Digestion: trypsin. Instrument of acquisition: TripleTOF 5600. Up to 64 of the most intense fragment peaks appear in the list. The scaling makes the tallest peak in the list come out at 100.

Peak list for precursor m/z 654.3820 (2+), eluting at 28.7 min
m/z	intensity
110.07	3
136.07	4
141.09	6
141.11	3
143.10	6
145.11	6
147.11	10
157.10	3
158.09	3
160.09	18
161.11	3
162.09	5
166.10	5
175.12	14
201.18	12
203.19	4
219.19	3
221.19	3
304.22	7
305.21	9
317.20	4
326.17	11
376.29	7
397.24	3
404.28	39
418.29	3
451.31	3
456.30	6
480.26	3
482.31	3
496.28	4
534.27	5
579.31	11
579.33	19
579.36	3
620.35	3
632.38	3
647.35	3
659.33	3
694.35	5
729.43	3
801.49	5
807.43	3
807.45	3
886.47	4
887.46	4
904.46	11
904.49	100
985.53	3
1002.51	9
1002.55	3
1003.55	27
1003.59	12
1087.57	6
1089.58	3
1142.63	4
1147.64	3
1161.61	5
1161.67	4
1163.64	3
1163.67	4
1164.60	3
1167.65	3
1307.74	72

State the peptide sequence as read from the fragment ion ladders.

The neutral mass calculated from the precursor m/z 654.3820 and charge 2+ is 1306.749 Da.

Reading from the C-terminal end, the y series starts at water plus a proton (19.018):
y1 175.12: +156.10 = R
y ion 480.26: +305.14 = residues not identified by this step
y ion 579.33: +99.07 = V
y ion 694.35: +115.02 = D
y ion 807.43: +113.08 = L/I
y ion 904.49: +97.06 = P
Subtracting the last y ion from MH+: 403.27 = V with the terminal +304.21

b ions, from the N-terminus, starting at a proton (1.007):
b1 404.28: +403.27 = V with the terminal +304.21
b ion 729.43: +325.15 = residues not identified by this step

Together the steps give [iTRAQ8plex]-VPLDV[305.14 Da]R, with each open stretch written as its mass. L = Leu or Ile.

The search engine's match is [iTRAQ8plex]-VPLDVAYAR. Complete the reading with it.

Gap 305.14 -> AYA (305.138)
Its calculated mass is 1306.755 Da, and the precursor gives 1306.749.

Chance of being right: 99%
Fragment ions: 136.07 imm. Y; 158.09 y1-NH3; 175.12 y1; 305.21 intact tag; 326.17 int PLD; 376.29 a1; 404.28 b1; 480.26 y4; 496.28 int PLDVA; 579.33 y5; 694.35 y6; 729.43 b4; 807.43 y7; 886.47 y8-H2O; 887.46 y8-NH3; 904.49 y8